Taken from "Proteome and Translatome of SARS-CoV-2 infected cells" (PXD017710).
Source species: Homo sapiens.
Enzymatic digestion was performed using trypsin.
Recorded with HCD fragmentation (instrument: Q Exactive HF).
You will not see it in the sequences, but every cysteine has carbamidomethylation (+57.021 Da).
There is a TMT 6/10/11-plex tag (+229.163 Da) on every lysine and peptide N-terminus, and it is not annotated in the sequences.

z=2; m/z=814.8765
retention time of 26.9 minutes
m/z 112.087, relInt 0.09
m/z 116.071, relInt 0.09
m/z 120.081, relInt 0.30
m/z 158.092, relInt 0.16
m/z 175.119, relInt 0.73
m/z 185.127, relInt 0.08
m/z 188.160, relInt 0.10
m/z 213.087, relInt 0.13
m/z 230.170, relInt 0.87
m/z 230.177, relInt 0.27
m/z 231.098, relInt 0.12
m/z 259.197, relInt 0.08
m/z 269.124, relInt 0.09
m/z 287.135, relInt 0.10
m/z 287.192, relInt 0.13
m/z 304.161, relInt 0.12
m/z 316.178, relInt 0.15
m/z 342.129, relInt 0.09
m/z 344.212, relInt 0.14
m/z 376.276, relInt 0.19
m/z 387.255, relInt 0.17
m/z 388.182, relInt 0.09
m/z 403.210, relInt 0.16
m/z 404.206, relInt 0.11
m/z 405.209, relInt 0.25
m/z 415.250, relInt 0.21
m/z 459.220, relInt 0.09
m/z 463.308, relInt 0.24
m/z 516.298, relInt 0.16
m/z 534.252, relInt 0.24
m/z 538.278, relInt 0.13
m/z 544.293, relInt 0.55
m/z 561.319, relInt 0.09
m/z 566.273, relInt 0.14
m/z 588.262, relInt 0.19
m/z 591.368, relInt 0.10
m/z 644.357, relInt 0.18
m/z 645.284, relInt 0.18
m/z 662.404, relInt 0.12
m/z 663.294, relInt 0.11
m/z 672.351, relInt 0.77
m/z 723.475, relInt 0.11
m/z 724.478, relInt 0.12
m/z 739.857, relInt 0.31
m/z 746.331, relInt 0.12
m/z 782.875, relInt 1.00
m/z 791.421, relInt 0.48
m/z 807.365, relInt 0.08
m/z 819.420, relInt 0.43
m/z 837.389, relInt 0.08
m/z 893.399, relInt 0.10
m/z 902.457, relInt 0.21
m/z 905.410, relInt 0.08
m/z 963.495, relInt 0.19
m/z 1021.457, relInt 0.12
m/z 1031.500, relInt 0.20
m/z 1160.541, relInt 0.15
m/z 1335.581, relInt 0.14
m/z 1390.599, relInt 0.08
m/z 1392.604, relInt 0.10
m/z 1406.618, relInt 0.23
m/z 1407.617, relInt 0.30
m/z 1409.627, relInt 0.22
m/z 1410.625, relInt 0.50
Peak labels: immonium R-NH3 at 112.087, immonium F at 120.081, y1-NH3 at 158.092, y1 at 175.119, tag ion at 230.170, a1 at 259.197, y2-NH3 at 287.135, b1 at 287.192, y2 at 304.161, b2 at 344.212, a3 at 387.255, y3-NH3 at 388.182, y3 at 405.209, b3 at 415.250, a4 at 516.298, y4 at 534.252, b4 at 544.293, a5 at 644.357, y5-H2O at 645.284, y5 at 663.294, b5 at 672.351, y6-CH4SO at 746.331, parent-CH4SO++ at 782.875, a6 at 791.421, b6 at 819.420, y7-CH4SO at 893.399, b7-CH4SO at 902.457, y8-CH4SO at 1021.457, b8-CH4SO at 1031.500, b9-CH4SO at 1160.541
Peptide call: GGAEQFM(ox)EETER
Confidence: high
Modified residues: oxidation on M7
Formula: C64[13C]4H106N17[15N]O26S
Mass error: +2.1 ppm
Explained intensity: 62%
Protein: T-complex protein 1 subunit eta (CCT7, Q99832)
Residues: 376-387
Organism: Homo sapiens
Residues the ladder does not order: none